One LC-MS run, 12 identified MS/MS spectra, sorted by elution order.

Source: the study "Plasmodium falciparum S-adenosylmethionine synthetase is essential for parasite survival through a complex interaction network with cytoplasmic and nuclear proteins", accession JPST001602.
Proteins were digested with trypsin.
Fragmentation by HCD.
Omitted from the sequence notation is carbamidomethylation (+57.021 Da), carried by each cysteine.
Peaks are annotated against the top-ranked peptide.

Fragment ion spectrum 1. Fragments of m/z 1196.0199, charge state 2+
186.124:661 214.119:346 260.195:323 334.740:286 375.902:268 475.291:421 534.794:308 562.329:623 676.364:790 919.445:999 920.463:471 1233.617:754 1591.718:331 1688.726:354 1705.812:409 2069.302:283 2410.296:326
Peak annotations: 260.195 -> y2; 475.291 -> y4; 562.329 -> y5; 676.364 -> y6; 919.445 -> y8; 1233.617 -> y11; 1591.718 -> y14; 214.119 -> b2; 1688.726 -> y15-NH3; 186.124 -> a2
Leading candidate: NVDENNNENDSNLNENSTNLK (prob. 90%)
Elemental formula: C92H147N31O44; Intensity explained: 70%; Observed mass: 2390.025 Da

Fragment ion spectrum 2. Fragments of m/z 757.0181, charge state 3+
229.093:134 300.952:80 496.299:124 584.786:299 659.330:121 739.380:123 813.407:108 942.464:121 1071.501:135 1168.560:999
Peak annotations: 496.299 -> y4; 942.464 -> y8; 1071.501 -> y9; 1168.560 -> y10; 584.786 -> y10++; 229.093 -> b2
Leading candidate: NNEQTSQEAVPEESTEIAHR (prob. 90%)
Elemental formula: C91H145N29O39; Intensity explained: 81%; Observed mass: 2268.032 Da

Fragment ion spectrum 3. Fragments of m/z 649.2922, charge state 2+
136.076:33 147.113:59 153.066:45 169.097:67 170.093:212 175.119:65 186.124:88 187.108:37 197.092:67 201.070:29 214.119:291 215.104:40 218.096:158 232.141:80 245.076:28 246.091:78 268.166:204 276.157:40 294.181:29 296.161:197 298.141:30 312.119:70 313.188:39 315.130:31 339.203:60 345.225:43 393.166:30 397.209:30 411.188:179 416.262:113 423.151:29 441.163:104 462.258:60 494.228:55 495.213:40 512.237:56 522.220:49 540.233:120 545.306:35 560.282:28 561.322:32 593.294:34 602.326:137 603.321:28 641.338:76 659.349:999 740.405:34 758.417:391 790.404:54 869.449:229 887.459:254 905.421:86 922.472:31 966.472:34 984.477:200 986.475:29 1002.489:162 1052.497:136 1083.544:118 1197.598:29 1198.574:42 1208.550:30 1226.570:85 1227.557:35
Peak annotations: 147.113 -> y1; 276.157 -> y2; 462.258 -> y4; 561.322 -> y5; 790.404 -> y7; 905.421 -> y8; 1052.497 -> y9; 246.091 -> b2; 393.166 -> b3; 218.096 -> a2
Leading candidate: NMFDNDVSVEK (prob. 90%)
Elemental formula: C54H84N14O21S; Intensity explained: 12%; Observed mass: 1296.570 Da

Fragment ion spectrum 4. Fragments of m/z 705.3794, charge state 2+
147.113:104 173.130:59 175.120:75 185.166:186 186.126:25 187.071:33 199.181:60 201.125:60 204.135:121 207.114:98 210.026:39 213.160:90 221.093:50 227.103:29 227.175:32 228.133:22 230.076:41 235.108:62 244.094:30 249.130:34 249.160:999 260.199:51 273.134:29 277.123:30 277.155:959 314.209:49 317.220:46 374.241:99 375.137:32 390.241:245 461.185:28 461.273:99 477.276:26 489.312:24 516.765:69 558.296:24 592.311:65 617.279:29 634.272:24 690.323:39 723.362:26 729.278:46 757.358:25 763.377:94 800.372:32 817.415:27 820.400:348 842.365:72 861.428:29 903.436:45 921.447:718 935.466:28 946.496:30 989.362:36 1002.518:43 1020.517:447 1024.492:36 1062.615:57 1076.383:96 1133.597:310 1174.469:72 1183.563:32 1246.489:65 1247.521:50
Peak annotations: 147.113 -> y1; 204.135 -> y2; 317.220 -> y3; 374.241 -> y4; 461.273 -> y5; 592.311 -> y6; 763.377 -> y8; 820.400 -> y9; 921.447 -> y10; 1020.517 -> y11; 1133.597 -> y12; 277.155 -> b2; 390.241 -> b3; 489.312 -> b4; 186.126 -> y2-H2O; 903.436 -> y10-H2O; 558.296 -> y12-H2O++; 249.160 -> a2; 173.130 -> internal VT-CO; 185.166 -> internal IV-CO; 199.181 -> internal II-CO; 201.125 -> internal VT; 213.160 -> internal IV; 227.175 -> internal II; 228.133 -> internal GLG; 314.209 -> internal IVT
Leading candidate: YIIVTGGNMSGLGK (prob. 99%)
Elemental formula: C62H104N16O19S; Intensity explained: 76%; Observed mass: 1408.744 Da

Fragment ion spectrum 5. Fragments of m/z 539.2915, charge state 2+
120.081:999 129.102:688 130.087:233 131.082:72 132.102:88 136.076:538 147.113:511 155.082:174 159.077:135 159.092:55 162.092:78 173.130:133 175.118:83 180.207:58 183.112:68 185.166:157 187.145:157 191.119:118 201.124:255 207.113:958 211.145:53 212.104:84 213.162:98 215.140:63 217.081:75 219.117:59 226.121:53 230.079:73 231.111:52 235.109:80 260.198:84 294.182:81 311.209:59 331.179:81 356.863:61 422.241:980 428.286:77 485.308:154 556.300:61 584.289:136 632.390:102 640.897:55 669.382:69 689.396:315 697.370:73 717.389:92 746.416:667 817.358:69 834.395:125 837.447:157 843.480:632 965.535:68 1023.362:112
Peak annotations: 147.113 -> y1; 260.198 -> y2; 428.286 -> y4; 485.308 -> y5; 689.396 -> y7; 746.416 -> y8; 843.480 -> y9; 422.241 -> y9++; 235.109 -> b2; 129.102 -> y1-H2O; 130.087 -> y1-NH3; 207.113 -> a2; 155.082 -> internal PG; 212.104 -> internal PGG; 120.081 -> F immonium
Leading candidate: SFPGGFGPAIK (prob. 99%)
Elemental formula: C52H76N12O13; Intensity explained: 63%; Observed mass: 1076.568 Da

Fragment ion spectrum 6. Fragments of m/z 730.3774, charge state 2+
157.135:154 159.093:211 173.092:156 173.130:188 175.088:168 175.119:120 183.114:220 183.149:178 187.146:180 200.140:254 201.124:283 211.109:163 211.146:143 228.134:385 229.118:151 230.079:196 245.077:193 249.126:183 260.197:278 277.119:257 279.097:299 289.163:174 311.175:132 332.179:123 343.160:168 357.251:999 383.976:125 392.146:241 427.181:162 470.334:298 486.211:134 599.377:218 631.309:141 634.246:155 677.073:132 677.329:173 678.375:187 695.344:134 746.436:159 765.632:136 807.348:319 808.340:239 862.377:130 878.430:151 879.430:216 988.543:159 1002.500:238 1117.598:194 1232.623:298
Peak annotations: 260.197 -> y2; 357.251 -> y3; 470.334 -> y4; 599.377 -> y5; 746.436 -> y6; 988.543 -> y8; 1117.598 -> y9; 1232.623 -> y10; 228.134 -> b2; 343.160 -> b3; 211.109 -> b2-NH3; 200.140 -> a2
Leading candidate: LNDEQNFELPLK (prob. 99%)
Elemental formula: C65H102N16O22; Intensity explained: 35%; Observed mass: 1458.740 Da

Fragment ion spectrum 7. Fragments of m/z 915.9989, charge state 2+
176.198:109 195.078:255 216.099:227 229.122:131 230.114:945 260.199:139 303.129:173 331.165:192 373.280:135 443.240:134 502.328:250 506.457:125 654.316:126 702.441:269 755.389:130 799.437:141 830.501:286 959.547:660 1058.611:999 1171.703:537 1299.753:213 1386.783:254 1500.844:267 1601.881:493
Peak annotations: 260.199 -> y2; 373.280 -> y3; 502.328 -> y4; 702.441 -> y6; 830.501 -> y7; 959.547 -> y8; 1058.611 -> y9; 1171.703 -> y10; 1299.753 -> y11; 1386.783 -> y12; 1500.844 -> y13; 1601.881 -> y14; 230.114 -> b2; 331.165 -> b3; 216.099 -> internal TN; 303.129 -> internal TNS
Leading candidate: TQTNSQIVEQSIELLK (prob. 99%)
Elemental formula: C78H135N21O29; Intensity explained: 84%; Observed mass: 1829.983 Da

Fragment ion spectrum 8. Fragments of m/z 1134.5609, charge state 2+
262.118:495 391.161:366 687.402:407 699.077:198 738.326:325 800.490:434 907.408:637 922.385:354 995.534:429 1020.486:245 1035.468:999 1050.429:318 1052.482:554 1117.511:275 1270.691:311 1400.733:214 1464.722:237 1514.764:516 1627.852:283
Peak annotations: 687.402 -> y6; 800.490 -> y7; 1270.691 -> y11; 1514.764 -> y13; 1627.852 -> y14; 262.118 -> b2; 391.161 -> b3
Leading candidate: FNESYLDEQNDIINEALIK (prob. 90%)
Elemental formula: C100H154N24O36; Intensity explained: 37%; Observed mass: 2267.107 Da

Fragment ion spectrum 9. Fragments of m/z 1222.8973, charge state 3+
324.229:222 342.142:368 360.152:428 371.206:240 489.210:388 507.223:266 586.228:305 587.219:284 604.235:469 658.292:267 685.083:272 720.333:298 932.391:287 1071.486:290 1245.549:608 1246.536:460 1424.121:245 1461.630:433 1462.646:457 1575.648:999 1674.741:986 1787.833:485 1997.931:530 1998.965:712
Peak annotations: 371.206 -> y3; 1071.486 -> y8; 1245.549 -> y10; 1461.630 -> y12; 1575.648 -> y13; 1674.741 -> y14; 1787.833 -> y15; 1997.931 -> y17; 360.152 -> b4; 507.223 -> b5; 720.333 -> b7; 342.142 -> b4-H2O; 489.210 -> b5-H2O; 604.235 -> b6-NH3; 932.391 -> b9-NH3; 324.229 -> internal PII; 1462.646 -> y12 isotope
Leading candidate: SGNTFNVNDYINDTNPIIVNSESSFDQFYHSK (prob. 90%)
Elemental formula: C161H232N42O57; Intensity explained: 75%; Observed mass: 3665.670 Da

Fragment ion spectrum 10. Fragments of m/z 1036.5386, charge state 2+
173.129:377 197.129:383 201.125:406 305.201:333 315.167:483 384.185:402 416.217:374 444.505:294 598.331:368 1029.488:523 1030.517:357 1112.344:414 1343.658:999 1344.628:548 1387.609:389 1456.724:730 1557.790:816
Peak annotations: 1029.488 -> y8; 1343.658 -> y11; 1456.724 -> y12; 1557.790 -> y13; 201.125 -> b2; 315.167 -> b3; 384.185 -> b4-H2O; 598.331 -> b6-H2O; 173.129 -> a2; 416.217 -> internal NSLT
Leading candidate: SINSLTISNINSLFEEYK (prob. 90%)
Elemental formula: C92H146N22O32; Intensity explained: 67%; Observed mass: 2071.063 Da

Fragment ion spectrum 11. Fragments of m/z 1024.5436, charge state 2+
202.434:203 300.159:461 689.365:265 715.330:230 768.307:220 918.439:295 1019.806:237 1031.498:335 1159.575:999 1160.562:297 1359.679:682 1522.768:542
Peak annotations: 689.365 -> y6; 918.439 -> y8; 1159.575 -> y11; 1359.679 -> y13; 1522.768 -> y14; 300.159 -> b3
Leading candidate: GLELLYSLGALNDEGNLTR (prob. 90%)
Elemental formula: C89H146N24O31; Intensity explained: 68%; Observed mass: 2047.073 Da

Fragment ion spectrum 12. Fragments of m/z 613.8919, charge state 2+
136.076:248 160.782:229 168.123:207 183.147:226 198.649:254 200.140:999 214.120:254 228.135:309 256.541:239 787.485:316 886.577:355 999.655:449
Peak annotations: 787.485 -> y7; 886.577 -> y8; 999.655 -> y9; 228.135 -> b2; 200.140 -> a2
Leading candidate: NIIVVLSDLIK (prob. 90%)
Elemental formula: C57H103N13O16; Intensity explained: 59%; Observed mass: 1225.769 Da